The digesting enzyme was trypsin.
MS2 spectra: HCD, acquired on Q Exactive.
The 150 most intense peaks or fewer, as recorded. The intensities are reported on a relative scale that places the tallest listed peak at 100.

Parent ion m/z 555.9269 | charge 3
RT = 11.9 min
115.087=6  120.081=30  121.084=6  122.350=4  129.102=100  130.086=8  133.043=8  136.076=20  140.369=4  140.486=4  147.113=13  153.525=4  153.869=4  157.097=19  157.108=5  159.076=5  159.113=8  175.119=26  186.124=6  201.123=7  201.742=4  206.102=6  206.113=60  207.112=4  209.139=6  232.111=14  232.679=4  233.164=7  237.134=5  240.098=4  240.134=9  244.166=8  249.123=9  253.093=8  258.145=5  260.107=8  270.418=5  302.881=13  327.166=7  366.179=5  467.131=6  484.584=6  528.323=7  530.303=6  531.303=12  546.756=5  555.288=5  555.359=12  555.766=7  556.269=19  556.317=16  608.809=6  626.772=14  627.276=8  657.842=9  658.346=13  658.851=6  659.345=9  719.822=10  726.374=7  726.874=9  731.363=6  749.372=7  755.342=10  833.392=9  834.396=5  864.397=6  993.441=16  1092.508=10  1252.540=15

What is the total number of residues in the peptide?
The peptide is 14 residues long.

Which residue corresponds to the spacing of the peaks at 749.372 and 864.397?
gap=115.025; residue=aspartate (D); residue mass=115.027

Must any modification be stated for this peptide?
Yes, carbamidomethylation on C6 and dioxidation on W10.

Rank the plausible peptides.
GVASVC[+57.0215]VEDW[+31.9898]NNRK
Probability: 0.90

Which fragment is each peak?
147.113 y1; 531.303 y4; 749.372 y5; 864.397 y6; 993.441 y7; 1092.508 y8; 546.756 y8++; 1252.540 y9; 626.772 y9++; 719.822 y11++; 755.342 y12++; 157.097 b2; 130.086 y1-NH3; 129.102 a2; 833.392 precursor++; 240.134 int VAS-H2O; 258.145 int VAS; 133.043 imm. C(cam); 627.276 y9++ iso1